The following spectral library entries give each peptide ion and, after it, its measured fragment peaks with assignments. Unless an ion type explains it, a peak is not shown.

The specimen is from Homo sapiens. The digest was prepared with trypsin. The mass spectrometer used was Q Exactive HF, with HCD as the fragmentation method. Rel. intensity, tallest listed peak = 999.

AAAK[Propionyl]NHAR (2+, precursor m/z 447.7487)
110.071 | 25 [imm(H)]
112.088 | 37 [imm(R-NH3)]
115.087 | 925 [a2]
143.082 | 789 [b2]
158.092 | 17 [y1-NH3]
175.119 | 323 [y1]
214.119 | 92 [b3]
246.157 | 265 [y2]
252.108 | 24 [int. NH]
256.167 | 104 [int. AK[Propionyl]]
299.171 | 30 [int. K[Propionyl]N]
327.203 | 44 [int. AAK[Propionyl]]
332.681 | 61 [y5-NH3++]
341.193 | 367 [y5++]
366.191 | 21 [y3-NH3]
368.200 | 112 [y6-NH3++]
370.210 | 24 [int. AK[Propionyl]N]
376.712 | 999 [y6++]
383.215 | 294 [y3]
398.237 | 35 [b4]
403.719 | 100 [y7-NH3++]
412.231 | 613 [y7++]
438.743 | 41 [precursor-H2O++]
439.237 | 114 [precursor-NH3++]
480.233 | 77 [y4-NH3]
497.258 | 865 [y4]
507.271 | 26 [int. AK[Propionyl]NH]
664.351 | 39 [y5-NH3]
681.379 | 380 [y5]
735.391 | 55 [y6-NH3]
752.417 | 570 [y6]
823.459 | 28 [y7]
Reliability: high

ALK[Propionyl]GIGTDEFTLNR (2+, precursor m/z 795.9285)
120.081 | 40 [imm(F)]
143.118 | 35 [int. GI-CO]
157.134 | 299 [a2]
171.114 | 28 [int. GI]
175.120 | 164 [y1]
185.129 | 113 [b2]
214.156 | 32 [int. K[Propionyl]G-CO]
242.150 | 230 [int. K[Propionyl]G]
254.151 | 37 [int. IGT-H2O]
270.219 | 44 [int. LK[Propionyl]-CO]
272.133 | 28 [y2-NH3]
272.162 | 60 [int. IGT]
289.162 | 70 [y2]
298.214 | 49 [int. LK[Propionyl]]
352.224 | 52 [b3-NH3]
355.236 | 250 [int. LK[Propionyl]G]
369.250 | 416 [b3]
402.249 | 47 [y3]
426.273 | 209 [b4]
503.294 | 82 [y4]
511.361 | 50 [a5]
539.354 | 26 [b5]
650.362 | 123 [y5]
694.863 | 60 [y12-H2O++]
703.867 | 54 [y12++]
779.406 | 213 [y6]
894.436 | 144 [y7]
995.480 | 170 [y8]
1034.487 | 95 [y9-H2O]
1052.505 | 999 [y9]
1165.591 | 225 [y10]
1204.590 | 73 [y11-H2O]
1205.598 | 80 [y11-NH3]
1222.609 | 943 [y11]
1389.683 | 21 [y12-NH3]
1406.739 | 77 [y12]
1407.750 | 79 [y12 13C]
Reliability: high

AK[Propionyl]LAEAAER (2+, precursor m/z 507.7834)
84.045 | 34 [imm(E-H2O)]
86.097 | 192 [imm(L/I)]
112.088 | 49 [imm(R-NH3)]
157.134 | 73 [int. LA-CO]
158.093 | 31 [y1-NH3]
175.119 | 236 [y1]
185.129 | 114 [int. LA]
228.171 | 34 [a2]
239.139 | 189 [b2-NH3]
256.166 | 741 [b2]
270.218 | 59 [int. K[Propionyl]L-CO]
298.213 | 33 [int. K[Propionyl]L]
358.175 | 19 [y3-NH3]
369.251 | 173 [b3]
375.201 | 37 [y3]
446.236 | 158 [y4]
472.266 | 60 [y8++]
557.274 | 21 [y5-H2O]
575.278 | 161 [y5]
646.316 | 672 [y6]
759.401 | 999 [y7]
Reliability: high